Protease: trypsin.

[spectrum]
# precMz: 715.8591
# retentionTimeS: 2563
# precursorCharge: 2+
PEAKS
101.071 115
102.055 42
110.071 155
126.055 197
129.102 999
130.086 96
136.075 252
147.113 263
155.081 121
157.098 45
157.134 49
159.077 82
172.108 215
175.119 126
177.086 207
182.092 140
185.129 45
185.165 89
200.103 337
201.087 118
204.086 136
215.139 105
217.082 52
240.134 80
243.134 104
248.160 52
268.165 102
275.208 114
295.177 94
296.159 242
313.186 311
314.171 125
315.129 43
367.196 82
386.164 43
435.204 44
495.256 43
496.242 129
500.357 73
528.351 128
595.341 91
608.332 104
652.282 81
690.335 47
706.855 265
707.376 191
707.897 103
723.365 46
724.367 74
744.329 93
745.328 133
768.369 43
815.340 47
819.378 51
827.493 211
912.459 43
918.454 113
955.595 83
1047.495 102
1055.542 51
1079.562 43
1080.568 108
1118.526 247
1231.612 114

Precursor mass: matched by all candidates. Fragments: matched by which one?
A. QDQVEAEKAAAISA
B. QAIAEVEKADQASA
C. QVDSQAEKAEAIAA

B. Ion matches (b and y): 1 for A, 10 for B and 0 for C.

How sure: high
Annotated peaks:
a1	101.07
E immonium	102.06
y2-18	159.08
a2	172.11
y2	177.09
b2-18	182.09
b2	200.10
b3-18	295.18
b3-17	296.16
b3	313.19
internal IAE	314.17
internal ADQ	315.13
b4-17	367.20
internal ADQA	386.16
b5-18	495.26
b5-17	496.24
y7	690.34
precursor-18^2+	706.86
b7-18	723.37
y8	819.38
y9	918.45
y10	1047.50
b10	1055.54
y11	1118.53
y12	1231.61